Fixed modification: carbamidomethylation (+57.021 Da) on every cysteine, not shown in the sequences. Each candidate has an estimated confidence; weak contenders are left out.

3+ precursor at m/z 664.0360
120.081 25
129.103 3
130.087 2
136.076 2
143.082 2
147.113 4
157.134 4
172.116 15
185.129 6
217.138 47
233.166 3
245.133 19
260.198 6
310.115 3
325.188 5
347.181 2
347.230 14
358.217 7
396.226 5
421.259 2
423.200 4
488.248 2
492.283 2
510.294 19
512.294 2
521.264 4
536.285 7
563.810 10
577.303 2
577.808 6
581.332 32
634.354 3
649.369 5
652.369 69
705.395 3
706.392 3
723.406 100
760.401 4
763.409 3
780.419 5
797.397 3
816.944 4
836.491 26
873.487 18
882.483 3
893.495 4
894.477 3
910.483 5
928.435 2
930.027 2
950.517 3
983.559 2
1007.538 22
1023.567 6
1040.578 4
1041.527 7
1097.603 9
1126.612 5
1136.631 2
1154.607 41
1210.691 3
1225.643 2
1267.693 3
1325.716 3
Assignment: MILLGHN(+0.98)LGGFLAAAYSLK (confidence 99%)
Molecular formula: C93H148N22O24S
Precursor error: +5.2 ppm
Protein: 1-acylglycerol-3-phosphate O-acyltransferase ABHD5 (ABHD5, Q8WTS1)
Neutral mass: 1989.086 Da
Fragment annotation: 120.081 (immonium F), 129.103 (y1-H2O), 130.087 (y1-NH3), 136.076 (immonium Y), 143.082 (internal-AA), 147.113 (y1), 157.134 (internal-LA-CO), 185.129 (internal-LA), 217.138 (a2), 245.133 (b2), 260.198 (y2), 310.115 (internal-GHN(+0.98)), 347.230 (y3), 358.217 (b3), 421.259 (internal-LLGH), 423.200 (internal-LGHN(+0.98)), 492.283 (y9²⁺), 510.294 (y4), 577.808 (b11²⁺), 581.332 (y5), 634.354 (b12²⁺), 652.369 (y6), 723.406 (y7), 760.401 (y15²⁺), 816.944 (y16²⁺), 836.491 (y8), 873.487 (y17²⁺), 893.495 (b8), 930.027 (y18²⁺), 950.517 (b9), 983.559 (y9), 1007.538 (b10), 1040.578 (y10), 1097.603 (y11), 1126.612 (a11), 1154.607 (b11), 1210.691 (y12), 1267.693 (b12), 1325.716 (y13)

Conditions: The biological material was derived from Homo sapiens. The peptides result from digestion with trypsin. The data were collected using HCD fragmentation.